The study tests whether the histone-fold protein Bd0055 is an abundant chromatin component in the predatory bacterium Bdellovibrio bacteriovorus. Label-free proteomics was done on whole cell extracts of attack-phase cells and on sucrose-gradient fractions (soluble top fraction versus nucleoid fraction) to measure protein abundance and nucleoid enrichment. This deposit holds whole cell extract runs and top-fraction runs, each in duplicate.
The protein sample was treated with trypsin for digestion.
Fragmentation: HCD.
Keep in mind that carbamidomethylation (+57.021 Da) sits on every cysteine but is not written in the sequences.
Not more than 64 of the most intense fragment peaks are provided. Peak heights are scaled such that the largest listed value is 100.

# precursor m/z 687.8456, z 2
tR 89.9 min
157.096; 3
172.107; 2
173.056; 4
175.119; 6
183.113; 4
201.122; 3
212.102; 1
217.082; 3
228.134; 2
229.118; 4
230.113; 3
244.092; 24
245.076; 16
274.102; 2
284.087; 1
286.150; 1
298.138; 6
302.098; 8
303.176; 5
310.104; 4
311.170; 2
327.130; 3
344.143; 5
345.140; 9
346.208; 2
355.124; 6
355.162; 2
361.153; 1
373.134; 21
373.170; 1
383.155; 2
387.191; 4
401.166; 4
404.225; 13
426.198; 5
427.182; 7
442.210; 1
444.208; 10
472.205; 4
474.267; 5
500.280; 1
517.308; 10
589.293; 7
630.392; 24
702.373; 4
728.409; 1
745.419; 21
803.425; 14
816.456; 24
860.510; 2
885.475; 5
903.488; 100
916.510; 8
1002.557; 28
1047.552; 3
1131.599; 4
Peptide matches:
1. AGDEVSADLLTQR 0.99
Modified residues: none | Formula: C56H95N17O23 | Error: -1.5 ppm | Matched intensity: 80% | Bonds covered: 10 of 12 | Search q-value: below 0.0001 | Order not shown by the fragments: A1-D3
Ion assignments: 173.056 = internal-GD, 175.119 = y1, 201.122 = internal-EV-CO, 212.102 = internal-TQ-H2O, 217.082 = internal-DE-CO, 229.118 = internal-EV, 230.113 = internal-TQ, 244.092 = b3, 245.076 = internal-DE, 274.102 = internal-SAD, 284.087 = internal-GDE-H2O, 286.150 = y2-NH3, 302.098 = internal-GDE, 303.176 = y2, 344.143 = internal-DEV, 345.140 = a4, 355.124 = b4-H2O, 373.134 = b4, 373.170 = internal-VSAD, 401.166 = internal-GDEV, 404.225 = y3, 444.208 = a5, 472.205 = b5, 500.280 = y4-NH3, 517.308 = y4, 630.392 = y5, 745.419 = y6, 816.456 = y7, 885.475 = y8-H2O, 903.488 = y8, 1002.557 = y9, 1131.599 = y10